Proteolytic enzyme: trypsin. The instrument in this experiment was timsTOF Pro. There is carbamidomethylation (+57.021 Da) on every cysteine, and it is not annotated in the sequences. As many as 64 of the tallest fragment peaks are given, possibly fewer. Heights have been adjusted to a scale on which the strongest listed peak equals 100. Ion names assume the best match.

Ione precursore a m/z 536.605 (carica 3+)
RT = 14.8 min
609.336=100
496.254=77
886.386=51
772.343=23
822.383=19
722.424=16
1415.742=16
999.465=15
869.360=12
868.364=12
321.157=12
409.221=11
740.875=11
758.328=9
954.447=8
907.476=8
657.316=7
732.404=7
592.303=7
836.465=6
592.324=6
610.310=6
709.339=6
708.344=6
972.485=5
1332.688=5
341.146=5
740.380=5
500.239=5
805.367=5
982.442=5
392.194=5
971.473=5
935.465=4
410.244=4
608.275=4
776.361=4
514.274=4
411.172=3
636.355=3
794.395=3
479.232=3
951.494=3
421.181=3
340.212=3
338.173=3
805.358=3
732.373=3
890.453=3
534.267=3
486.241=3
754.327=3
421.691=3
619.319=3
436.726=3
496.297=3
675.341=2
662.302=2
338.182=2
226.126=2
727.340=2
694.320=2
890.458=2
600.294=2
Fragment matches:
y(5) 609.336
y(4) 496.254
b(8) 886.386
b(7) 772.343
b(8)-CH4SO 822.383
y(6) 722.424
y(12)-CH4SO 1415.742
b(9) 999.465
b(8)-NH3 869.360
b(8)-H2O 868.364
y(2)-NH3 321.157
y(3) 409.221
b(6) 657.316
y(5)-NH3 592.303
y(7) 836.465
b(13)-H2O++ 708.344
int PQD 341.146
y(12)++ 740.380
b(9)++ 500.239
b(9)-NH3 982.442
y(3)-NH3 392.194
a(9) 971.473
y(4)-NH3 479.232
y(8) 951.494
b(7)-H2O 754.327
y(2) 338.182
b(11)++ 600.294
Call: GAM[Oxidation]RPQDNIISAYR
Estimated confidence: 99%
Other candidates: -
PTMs: oxidation on M3; Backbone bonds with an ion: 8 of 13; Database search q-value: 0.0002; Precursor neutral mass: 1606.793 Da; Stretches of unproven order: G1-A2, M3-Q6, Y13-R14